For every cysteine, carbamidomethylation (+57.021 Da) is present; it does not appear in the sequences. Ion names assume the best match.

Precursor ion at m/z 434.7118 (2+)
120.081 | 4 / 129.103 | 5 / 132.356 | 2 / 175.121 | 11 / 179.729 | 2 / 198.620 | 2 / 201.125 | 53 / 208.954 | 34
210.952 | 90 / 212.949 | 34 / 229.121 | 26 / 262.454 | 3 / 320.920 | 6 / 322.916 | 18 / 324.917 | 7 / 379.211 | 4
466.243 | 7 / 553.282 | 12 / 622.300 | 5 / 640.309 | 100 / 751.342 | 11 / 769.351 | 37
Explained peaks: y1 +R 175.121; y3 +GF 379.211; y4 +S 466.243; y5 +S 553.282; y6 +S 640.309; y7 +E 769.351; b2 +VE 229.121; y6-H2O 622.300; y7-H2O 751.342; a2 201.125; F immonium 120.081
Top candidate: VESSSGFR
Est. probability: 99%
Modified residues: none
Explained intensity: 57%
Backbone bonds with an ion: 6 of 7
Neutral mass: 867.409 Da

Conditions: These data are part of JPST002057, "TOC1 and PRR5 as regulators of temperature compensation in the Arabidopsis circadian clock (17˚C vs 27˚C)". In terms of species, the sample is from Arabidopsis thaliana. The study asks how the Arabidopsis circadian clock keeps a near-24 h period across ambient temperatures, focusing on the clock repressors TOC1 and PRR5 and their temperature-dependent ubiquitination and degradation by the E3 ligase LKP2. Digest: trypsin. Instrument and fragmentation method: Orbitrap Exploris 480, HCD.